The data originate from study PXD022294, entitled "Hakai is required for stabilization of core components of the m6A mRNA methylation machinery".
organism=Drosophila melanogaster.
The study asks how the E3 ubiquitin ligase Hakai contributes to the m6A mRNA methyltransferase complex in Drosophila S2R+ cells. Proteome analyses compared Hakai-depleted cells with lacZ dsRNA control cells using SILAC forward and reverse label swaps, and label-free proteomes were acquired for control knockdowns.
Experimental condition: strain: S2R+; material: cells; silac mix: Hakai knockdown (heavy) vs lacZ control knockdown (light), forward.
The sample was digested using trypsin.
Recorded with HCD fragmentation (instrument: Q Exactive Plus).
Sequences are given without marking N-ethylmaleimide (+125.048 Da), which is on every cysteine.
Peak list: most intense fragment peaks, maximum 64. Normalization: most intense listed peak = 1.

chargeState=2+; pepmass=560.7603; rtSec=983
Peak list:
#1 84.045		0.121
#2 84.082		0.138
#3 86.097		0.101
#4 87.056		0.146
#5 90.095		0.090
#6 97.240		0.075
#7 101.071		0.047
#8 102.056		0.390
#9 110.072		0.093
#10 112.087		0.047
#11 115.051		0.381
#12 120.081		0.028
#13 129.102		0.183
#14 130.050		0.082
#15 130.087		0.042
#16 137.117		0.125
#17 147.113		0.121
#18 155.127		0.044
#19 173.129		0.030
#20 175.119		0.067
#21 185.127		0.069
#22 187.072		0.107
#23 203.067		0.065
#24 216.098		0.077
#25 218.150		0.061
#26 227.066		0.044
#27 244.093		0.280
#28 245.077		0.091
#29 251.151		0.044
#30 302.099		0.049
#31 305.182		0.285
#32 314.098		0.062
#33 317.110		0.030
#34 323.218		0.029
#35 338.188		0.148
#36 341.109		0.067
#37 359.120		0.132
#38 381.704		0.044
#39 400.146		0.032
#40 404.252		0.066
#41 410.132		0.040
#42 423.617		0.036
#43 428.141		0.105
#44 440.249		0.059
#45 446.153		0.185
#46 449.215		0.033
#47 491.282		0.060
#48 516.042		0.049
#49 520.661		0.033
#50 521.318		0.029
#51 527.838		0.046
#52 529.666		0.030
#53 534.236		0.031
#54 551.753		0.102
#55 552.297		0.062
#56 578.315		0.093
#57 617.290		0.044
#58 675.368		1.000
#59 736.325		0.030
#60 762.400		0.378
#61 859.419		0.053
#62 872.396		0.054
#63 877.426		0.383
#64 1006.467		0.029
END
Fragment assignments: 675.37 is y7, 102.06 is immonium E, 877.43 is y9, 115.05 is b2, 762.40 is y8, 305.18 is y3, 244.09 is b3, 446.15 is b5, 129.10 is y1-H2O, 338.19 is y7++, 87.06 is a2, 84.08 is immonium K-NH3, 359.12 is b4, 84.05 is immonium E-H2O, 147.11 is y1, 187.07 is GE internal, 428.14 is b5-H2O, 551.75 is precursor-H2O++, 578.32 is y6, 245.08 is ED internal, 216.10 is a3, 341.11 is b4-H2O, 404.25 is y4, 203.07 is DS internal, 218.15 is y2, 491.28 is y5, 859.42 is y9-H2O, 302.10 is GED internal, 381.70 is y8++, 227.07 is ED-H2O internal, 130.09 is y1-NH3, 1006.47 is y10
Candidate: GGEDSPSSVSAK
Match confidence: 0.99
Modified residues: none; Formula: C44H73N13O21; Calculated monoisotopic mass: 1119.5044 Da; Precursor error: +1.5 ppm; Explained intensity: 76%; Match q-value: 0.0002; Protein match: Ubiquitin carboxyl-terminal hydrolase MINDY-3 homolog (mindy3, Q9VWN5); Residues: 11-22; Observed mass: 1119.506 Da